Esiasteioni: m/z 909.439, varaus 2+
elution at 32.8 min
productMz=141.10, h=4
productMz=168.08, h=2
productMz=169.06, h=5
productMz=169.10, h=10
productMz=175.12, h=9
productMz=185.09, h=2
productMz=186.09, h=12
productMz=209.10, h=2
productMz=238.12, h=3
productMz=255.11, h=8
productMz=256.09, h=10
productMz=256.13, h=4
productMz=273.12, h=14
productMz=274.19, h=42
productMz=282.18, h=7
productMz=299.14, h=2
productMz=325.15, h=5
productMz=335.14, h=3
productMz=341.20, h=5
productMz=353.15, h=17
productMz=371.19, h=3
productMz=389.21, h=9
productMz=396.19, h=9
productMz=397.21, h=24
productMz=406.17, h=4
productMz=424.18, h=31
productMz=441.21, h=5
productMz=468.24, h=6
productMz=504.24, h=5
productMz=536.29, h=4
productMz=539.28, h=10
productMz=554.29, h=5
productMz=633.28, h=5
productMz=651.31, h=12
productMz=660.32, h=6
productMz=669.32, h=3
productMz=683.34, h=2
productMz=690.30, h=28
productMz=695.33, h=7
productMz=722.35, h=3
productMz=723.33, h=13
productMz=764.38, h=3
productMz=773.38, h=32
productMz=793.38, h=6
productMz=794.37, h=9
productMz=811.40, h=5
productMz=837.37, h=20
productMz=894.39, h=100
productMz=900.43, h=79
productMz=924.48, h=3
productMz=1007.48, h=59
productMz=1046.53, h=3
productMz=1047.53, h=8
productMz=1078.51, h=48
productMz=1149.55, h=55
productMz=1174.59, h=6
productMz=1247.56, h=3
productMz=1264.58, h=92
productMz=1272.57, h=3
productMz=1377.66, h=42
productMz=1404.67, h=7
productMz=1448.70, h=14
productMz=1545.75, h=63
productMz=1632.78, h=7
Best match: QGSPALDAALGFGEDDVR, probability 0.99
Modifications: none | Chemical formula: C77H120N22O29 | Theoretical neutral mass: 1816.8592 Da | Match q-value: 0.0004 | Neutral mass: 1816.863 Da | Residues whose order the peaks leave open: Q1-G2
Ion assignments: 141.10: internal-PA-CO; 168.08: b2-H2O; 169.06: b2-NH3; 169.10: internal-PA; 175.12: y1; 185.09: internal-SP; 186.09: b2; 238.12: internal-SPA-H2O; 255.11: b3-H2O; 256.09: b3-NH3; 256.13: internal-SPA; 273.12: b3; 274.19: y2; 282.18: internal-PAL; 353.15: b4-NH3; 371.19: internal-ALDA; 389.21: y3; 397.21: internal-PALD; 424.18: b5-NH3; 441.21: b5; 468.24: internal-PALDA; 504.24: y4; 536.29: b6-H2O; 539.28: internal-PALDAA; 554.29: b6; 633.28: y5; 651.31: b7-H2O; 669.32: b7; 690.30: y6; 722.35: b8-H2O; 723.33: b8-NH3; 764.38: y15-H2O++; 773.38: y15++; 793.38: b9-H2O; 794.37: b9-NH3; 811.40: b9; 837.37: y7; 894.39: y8; 900.43: precursor-H2O++; 924.48: b10; 1007.48: y9; 1078.51: y10; 1149.55: y11; 1264.58: y12; 1377.66: y13; 1448.70: y14; 1545.75: y15; 1632.78: y16

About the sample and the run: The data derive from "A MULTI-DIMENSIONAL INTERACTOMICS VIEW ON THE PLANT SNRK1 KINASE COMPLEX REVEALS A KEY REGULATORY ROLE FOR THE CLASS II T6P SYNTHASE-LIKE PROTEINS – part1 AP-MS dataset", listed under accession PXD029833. Source species: Arabidopsis thaliana. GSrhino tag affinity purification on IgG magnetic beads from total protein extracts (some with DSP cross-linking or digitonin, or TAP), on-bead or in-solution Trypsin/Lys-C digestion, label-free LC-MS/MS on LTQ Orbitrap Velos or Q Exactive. Digestion enzyme: trypsin.